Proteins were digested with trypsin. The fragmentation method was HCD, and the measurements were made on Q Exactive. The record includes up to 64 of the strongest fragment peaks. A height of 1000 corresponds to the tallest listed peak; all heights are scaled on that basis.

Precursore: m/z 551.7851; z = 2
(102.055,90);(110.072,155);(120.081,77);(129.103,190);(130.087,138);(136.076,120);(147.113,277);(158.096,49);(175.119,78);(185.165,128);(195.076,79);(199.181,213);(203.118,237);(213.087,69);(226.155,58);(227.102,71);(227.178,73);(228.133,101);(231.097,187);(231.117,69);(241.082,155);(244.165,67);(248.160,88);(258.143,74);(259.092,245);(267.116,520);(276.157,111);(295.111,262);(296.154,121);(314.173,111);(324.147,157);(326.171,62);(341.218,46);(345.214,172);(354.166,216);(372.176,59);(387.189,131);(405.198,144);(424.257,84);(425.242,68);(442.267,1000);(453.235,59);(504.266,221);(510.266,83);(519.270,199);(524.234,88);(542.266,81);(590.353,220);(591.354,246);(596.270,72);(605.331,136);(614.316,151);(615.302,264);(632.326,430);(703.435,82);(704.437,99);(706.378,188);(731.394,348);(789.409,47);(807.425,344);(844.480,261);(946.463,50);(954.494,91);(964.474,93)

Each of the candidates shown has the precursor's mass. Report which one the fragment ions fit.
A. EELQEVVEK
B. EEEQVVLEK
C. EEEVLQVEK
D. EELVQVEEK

It's D: EELVQVEEK. b and y ions matched to peaks: 6 for A, 4 for B, 4 for C and 9 for D.

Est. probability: 0.99
Peak identities: 102.055 is a1, 129.103 is y1-H2O, 130.087 is y1-NH3, 147.113 is y1, 231.097 is a2, 241.082 is b2-H2O, 258.143 is y2-H2O, 259.092 is b2, 276.157 is y2, 341.218 is LVQ internal, 354.166 is b3-H2O, 372.176 is b3, 387.189 is y3-H2O, 405.198 is y3, 453.235 is b4-H2O, 504.266 is y4, 614.316 is y5-H2O, 615.302 is y5-NH3, 632.326 is y5, 731.394 is y6, 844.480 is y7
Probable second peptide in the scan: M[Oxidation]FTTYPPTK (2+), giving 248.160 is y2, 295.111 is b2, 345.214 is y3, 442.267 is y4, 605.331 is y5, 706.378 is y6, 807.425 is y7, 954.494 is y8